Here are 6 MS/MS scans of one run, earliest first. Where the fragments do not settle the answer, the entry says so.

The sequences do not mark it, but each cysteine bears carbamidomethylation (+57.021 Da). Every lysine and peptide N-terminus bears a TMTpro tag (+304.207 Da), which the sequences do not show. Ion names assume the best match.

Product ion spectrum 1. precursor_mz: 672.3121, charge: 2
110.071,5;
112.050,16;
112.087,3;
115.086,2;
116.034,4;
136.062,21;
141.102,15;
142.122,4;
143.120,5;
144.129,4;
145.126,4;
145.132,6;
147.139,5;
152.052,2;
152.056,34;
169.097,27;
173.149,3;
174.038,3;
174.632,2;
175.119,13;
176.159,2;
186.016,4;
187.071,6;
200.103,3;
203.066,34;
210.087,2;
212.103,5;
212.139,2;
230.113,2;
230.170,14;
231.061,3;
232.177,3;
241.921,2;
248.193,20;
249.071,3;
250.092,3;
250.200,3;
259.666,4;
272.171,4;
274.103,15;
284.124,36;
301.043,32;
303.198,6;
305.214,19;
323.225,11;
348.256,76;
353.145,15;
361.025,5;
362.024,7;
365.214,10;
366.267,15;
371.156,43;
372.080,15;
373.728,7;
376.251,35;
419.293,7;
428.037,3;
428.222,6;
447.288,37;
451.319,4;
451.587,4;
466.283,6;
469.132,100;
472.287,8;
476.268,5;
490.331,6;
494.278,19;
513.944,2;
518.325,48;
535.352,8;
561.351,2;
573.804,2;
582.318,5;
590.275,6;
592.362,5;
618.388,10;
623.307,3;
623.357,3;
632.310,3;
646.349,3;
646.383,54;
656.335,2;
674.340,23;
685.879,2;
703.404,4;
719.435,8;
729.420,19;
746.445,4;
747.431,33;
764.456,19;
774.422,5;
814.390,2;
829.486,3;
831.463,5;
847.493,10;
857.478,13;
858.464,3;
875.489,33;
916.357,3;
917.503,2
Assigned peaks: y1 +S(+79.97) 186.016, y2 +D 301.043, y3 +A 372.080, y4 +P 469.132, b1 +A 376.251, b2 +A 447.288, b3 +A 518.325, b4 +Q 646.383, b5 +T 747.431, b6 +Q 875.489, y2-H3PO4 203.066, y3-H3PO4 274.103, y4-H3PO4 371.156, b5-H2O 729.420, b6-H2O 857.478, b6-NH3 858.464, a1 348.256, a2 419.293, a3 490.331, a4 618.388, a5 719.435, a6 847.493, PA-CO internal 141.102, PA internal 169.097, AD internal 187.071, AQ internal 200.103, QT-H2O internal 212.103, QT internal 230.113, PAD internal 284.124, cleaved tag 305.214
Peptide: AAAQTQPADS(+79.97)
Chance of being right: 99%
Modifications: phosphorylation on S10
Theoretical neutral mass: 1342.6091 Da
Neutral mass: 1342.610 Da
Stretches of unproven order: none

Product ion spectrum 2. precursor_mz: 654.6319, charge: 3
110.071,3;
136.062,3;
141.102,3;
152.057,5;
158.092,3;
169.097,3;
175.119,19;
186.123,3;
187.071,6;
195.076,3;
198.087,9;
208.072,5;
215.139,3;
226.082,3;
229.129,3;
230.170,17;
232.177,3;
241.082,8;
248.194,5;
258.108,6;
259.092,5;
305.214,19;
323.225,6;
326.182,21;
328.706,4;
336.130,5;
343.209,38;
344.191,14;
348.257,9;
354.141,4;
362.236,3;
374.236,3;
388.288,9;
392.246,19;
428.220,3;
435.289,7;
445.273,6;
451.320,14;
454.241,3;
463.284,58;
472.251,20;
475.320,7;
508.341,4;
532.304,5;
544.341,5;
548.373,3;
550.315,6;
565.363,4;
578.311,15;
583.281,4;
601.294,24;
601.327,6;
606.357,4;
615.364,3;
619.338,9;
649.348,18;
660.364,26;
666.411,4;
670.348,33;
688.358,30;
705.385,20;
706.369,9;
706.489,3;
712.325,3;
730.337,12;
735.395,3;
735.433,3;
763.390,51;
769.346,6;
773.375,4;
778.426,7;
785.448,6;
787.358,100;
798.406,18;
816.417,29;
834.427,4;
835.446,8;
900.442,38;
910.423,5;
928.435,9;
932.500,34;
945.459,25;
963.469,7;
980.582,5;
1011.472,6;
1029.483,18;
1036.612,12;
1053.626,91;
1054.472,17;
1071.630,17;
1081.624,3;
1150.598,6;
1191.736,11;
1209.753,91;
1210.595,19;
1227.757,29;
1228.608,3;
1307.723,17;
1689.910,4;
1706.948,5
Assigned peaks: y1 +R 175.119, y3 +PA 343.209, y4 +E 472.251, y5 +E 601.294, y6 +E 730.337, y7 +G 787.358, y8 +L 900.442, y9 +E 1029.483, b1 +S 392.246, b2 +A 463.284, b3 +S 550.315, y1-NH3 158.092, y2-NH3 229.129, y3-NH3 326.182, y4-H2O 454.241, y5-H2O 583.281, y6-H2O 712.325, y7-H2O 769.346, y9-H2O 1011.472, b2-H2O 445.273, b3-H2O 532.304, b4-H3PO4 619.338, b5-H3PO4 706.369, b6-H3PO4 834.427, b7-H3PO4 963.469, a2 435.289, cleaved tag 305.214
Peptide: SASS(+79.97)SQELGEEEPAR selected as M+1
Chance of being right: 70%
Other candidates: SASSS(+79.97)QELGEEEPAR selected as M+1, probability 25%
Neutral mass: 1960.874 Da (M+1 peak)

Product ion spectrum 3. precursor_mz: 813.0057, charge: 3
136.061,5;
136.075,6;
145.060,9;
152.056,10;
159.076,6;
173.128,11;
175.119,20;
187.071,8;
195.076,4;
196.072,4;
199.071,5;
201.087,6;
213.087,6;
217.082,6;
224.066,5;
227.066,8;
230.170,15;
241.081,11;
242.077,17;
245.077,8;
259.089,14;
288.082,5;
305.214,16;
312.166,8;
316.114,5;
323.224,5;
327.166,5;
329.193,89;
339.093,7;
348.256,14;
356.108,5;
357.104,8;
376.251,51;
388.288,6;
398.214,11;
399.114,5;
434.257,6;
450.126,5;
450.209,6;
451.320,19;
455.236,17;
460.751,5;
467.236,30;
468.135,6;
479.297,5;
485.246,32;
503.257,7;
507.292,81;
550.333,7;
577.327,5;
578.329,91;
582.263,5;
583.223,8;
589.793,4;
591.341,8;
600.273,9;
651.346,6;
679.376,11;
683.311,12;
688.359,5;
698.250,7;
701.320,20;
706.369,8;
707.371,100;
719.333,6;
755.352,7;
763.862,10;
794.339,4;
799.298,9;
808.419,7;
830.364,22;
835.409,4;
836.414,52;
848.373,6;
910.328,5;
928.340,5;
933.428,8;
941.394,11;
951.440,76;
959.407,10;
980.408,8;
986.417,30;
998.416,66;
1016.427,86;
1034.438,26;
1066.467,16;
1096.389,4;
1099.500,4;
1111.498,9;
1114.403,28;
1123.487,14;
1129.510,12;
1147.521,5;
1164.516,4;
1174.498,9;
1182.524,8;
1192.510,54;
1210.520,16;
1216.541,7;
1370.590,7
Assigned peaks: y1 +R 175.119, y3 +PG 329.193, y5 +S(+79.97)S 583.223, y6 +D 698.250, y7 +T 799.298, y8 +E 928.340, y10 +GE 1114.403, b1 +A 376.251, b2 +M 507.292, b3 +A 578.329, b4 +E 707.371, b5 +E 836.414, b6 +D 951.440, b7 +N(+0.98) 1066.467, b8 +G 1123.487, b9 +S 1210.520, y3-NH3 312.166, y4-H2O 398.214, y5-H3PO4 485.246, y6-H3PO4 600.273, y7-H3PO4 701.320, y8-H3PO4 830.364, y8-H2O 910.328, y9-H3PO4 959.407, y10-H3PO4 1016.427, y10-H2O 1096.389, y11-H3PO4 1129.510, y12-H3PO4 1216.541, b6-H2O 933.428, b9-H2O 1192.510, a1 348.256, a2 479.297, a3 550.333, a4 679.376, a5 808.419, a9 1182.524, GS internal 145.060, GE-CO internal 159.076, GE internal 187.071, TD-H2O internal 199.071, AE internal 201.087, TD internal 217.082, ED-H2O internal 227.066, ED internal 245.077, DN(+0.98)G internal 288.082, GEE internal 316.114, cleaved tag 305.214
Peptide: AMAEEDN(+0.98)GSIGEETDS(+79.97)SPGR
Chance of being right: 90%
Modifications: deamidation on N7 and phosphorylation on S16
Theoretical neutral mass: 2435.9960 Da
Neutral mass: 2435.995 Da
Stretches of unproven order: G11-E12, S16-S17, P18-G19

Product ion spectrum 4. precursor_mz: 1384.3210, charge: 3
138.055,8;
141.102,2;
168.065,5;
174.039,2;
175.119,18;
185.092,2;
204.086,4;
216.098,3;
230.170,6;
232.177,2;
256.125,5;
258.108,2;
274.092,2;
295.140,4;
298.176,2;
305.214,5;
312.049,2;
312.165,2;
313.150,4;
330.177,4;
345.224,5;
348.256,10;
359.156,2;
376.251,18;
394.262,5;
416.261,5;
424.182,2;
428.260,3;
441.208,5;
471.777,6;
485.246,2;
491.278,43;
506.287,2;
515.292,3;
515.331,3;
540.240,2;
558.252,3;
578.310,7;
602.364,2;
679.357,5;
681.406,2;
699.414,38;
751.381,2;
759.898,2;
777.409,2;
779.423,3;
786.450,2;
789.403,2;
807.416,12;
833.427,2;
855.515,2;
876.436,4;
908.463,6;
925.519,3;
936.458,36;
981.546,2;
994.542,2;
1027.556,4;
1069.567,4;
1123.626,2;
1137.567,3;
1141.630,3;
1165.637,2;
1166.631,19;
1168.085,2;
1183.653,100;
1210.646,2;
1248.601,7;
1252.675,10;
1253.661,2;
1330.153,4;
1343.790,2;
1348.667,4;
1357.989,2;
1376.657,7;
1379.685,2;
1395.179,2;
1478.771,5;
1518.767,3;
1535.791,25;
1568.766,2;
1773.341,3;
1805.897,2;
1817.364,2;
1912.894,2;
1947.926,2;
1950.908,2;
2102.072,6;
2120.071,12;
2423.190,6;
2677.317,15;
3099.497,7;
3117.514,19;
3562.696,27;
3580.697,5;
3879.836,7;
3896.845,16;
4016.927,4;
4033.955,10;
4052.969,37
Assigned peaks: y1 +R 175.119, y3 +GL 345.224, y4 +A 416.261, y5 +V 515.331, y6 +S 602.364, y7 +P 699.414, y8 +R 855.515, y8²⁺ 428.260, y9²⁺ +S 471.777, y10²⁺ +S 515.292, y12 +PG 1183.653, b1 +A 376.251, y7-H2O 681.406, y9-NH3 925.519, y10-H2O²⁺ 506.287, y11-NH3 1069.567, y12-H2O 1165.637, y12-NH3 1166.631, y13-H3PO4 1252.675, y15-H3PO4 1478.771, y16-H3PO4 1535.791, y18-H3PO4²⁺ 876.436, y22-H3PO4 2120.071, y25-H3PO4²⁺ 1168.085, y29-H3PO4 2677.317, y33-H3PO4 3117.514, y37-H3PO4 3562.696, b5-NH3 789.403, a1 348.256, PS internal 185.092, SQ internal 216.098, QE internal 258.108, PSQ-H2O internal 295.140, SPL internal 298.176, PSQ internal 313.150, TQE internal 359.156, PSQQ internal 441.208, PGSSR internal 485.246, cleaved tag 305.214
Peptide: ANSTQEPSQQPASSGASPLSASEGPES(+79.97)PGSSRPSVAGLR selected as M+1
Chance of being right: 70%
Other candidates: AN(+0.98)S(+79.97)TQEPSQQPASSGASPLSASEGPESPGSSRPSVAGLR, probability 20%
Neutral mass: 4149.941 Da (M+1 peak)

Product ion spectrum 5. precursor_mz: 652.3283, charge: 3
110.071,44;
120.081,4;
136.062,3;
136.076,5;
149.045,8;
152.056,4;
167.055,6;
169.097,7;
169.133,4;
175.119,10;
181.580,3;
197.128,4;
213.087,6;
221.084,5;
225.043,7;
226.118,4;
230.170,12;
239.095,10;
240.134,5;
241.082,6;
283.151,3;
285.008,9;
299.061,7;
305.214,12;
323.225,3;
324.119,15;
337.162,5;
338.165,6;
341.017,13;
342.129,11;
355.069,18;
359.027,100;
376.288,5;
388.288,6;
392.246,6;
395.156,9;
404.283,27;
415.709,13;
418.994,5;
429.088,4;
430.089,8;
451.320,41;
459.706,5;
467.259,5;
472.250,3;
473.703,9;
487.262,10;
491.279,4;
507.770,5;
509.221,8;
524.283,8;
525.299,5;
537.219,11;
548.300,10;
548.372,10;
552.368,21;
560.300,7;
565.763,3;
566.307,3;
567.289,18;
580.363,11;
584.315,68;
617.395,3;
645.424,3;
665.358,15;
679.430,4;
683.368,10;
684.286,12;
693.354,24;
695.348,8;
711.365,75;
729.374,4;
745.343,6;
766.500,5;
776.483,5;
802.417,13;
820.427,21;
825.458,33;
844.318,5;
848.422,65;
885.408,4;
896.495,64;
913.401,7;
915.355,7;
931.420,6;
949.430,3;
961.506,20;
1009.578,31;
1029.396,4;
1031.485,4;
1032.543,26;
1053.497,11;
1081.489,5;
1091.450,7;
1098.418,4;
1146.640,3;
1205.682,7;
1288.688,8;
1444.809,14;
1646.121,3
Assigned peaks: y1 +R 175.119, y4 +PQS 487.262, y5 +P 584.315, y7 +LQ 825.458, y8 +A 896.495, y9 +L 1009.578, y10 +H 1146.640, b1 +S 392.246, b5²⁺ 473.703, b7²⁺ +LA 565.763, y5-H2O 566.307, y5-NH3 567.289, y6-NH3 695.348, b3-H3PO4 548.300, b4-H3PO4 711.365, b5-H3PO4 848.422, b6-H3PO4 961.506, b7-H3PO4 1032.543, QP internal 226.118, imm H 110.071, imm Y 136.076, cleaved tag 305.214
Peptide: SSS(+79.97)YHLALQPPQSR
Chance of being right: 60%
Other candidates: SS(+79.97)SYHLALQPPQSR, probability 35%
Neutral mass: 1953.963 Da

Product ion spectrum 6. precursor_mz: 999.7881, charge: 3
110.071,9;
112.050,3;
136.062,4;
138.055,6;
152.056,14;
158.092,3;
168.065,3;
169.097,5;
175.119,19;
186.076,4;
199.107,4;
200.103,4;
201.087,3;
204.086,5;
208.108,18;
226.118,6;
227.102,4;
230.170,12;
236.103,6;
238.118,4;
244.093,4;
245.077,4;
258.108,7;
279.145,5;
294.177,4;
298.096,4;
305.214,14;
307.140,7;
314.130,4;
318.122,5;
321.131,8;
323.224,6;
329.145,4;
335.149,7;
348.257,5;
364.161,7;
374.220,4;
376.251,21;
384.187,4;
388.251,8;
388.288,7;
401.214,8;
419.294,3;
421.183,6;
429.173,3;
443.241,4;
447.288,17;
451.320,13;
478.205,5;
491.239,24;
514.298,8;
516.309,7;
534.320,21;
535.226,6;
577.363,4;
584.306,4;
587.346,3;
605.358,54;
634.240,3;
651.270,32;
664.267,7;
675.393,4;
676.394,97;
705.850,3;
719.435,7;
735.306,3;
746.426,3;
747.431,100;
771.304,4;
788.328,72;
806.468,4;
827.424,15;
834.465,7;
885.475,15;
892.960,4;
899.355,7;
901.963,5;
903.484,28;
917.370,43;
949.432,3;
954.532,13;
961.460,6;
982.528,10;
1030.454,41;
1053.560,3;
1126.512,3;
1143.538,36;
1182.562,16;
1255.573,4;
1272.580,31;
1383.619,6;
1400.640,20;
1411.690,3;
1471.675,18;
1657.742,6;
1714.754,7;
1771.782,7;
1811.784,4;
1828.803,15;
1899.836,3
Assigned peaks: y1 +R 175.119, y2 +C 335.149, y4 +GV 491.239, y5 +C 651.270, y6 +H 788.328, y7 +E 917.370, y8 +L 1030.454, y9 +L 1143.538, y10 +E 1272.580, y11 +Q 1400.640, y12 +A 1471.675, y14 +GE 1657.742, y15 +G 1714.754, y16 +G 1771.782, y17 +G 1828.803, y18 +A 1899.836, b1 +A 376.251, b2 +A 447.288, b3 +S 534.320, b4 +A 605.358, b5 +A 676.394, b6 +A 747.431, b7 +S 834.465, y1-NH3 158.092, y2-NH3 318.122, y5-NH3 634.240, y6-NH3 771.304, y7-H2O 899.355, y9-NH3 1126.512, y11-NH3 1383.619, y17-NH3 1811.784, b3-H2O 516.309, b4-H2O 587.346, b8-H3PO4 903.484, a1 348.257, a2 419.294, a4 577.363, a6 719.435, a7 806.468, PA internal 169.097, AQ internal 200.103, EA internal 201.087, PAG internal 226.118, GGE internal 244.093, QE internal 258.108, HC internal 298.096, EAQ internal 329.145, imm H 110.071, cleaved tag 305.214
Peptide: AASAAASS(+79.97)PAGGGGEAQELLEHCGVCR
Chance of being right: 98%
Modifications: phosphorylation on S8
Theoretical neutral mass: 2996.3442 Da
Neutral mass: 2996.342 Da
Stretches of unproven order: S8-P9, G14-E15, G24-V25

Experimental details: organism=Mus musculus. Sample conditions: material: chondrocytes; extract: phosphopeptide enriched (Fe-NTA); fraction: 09. Peptides were generated by digestion with trypsin. Measured on Orbitrap Fusion Lumos.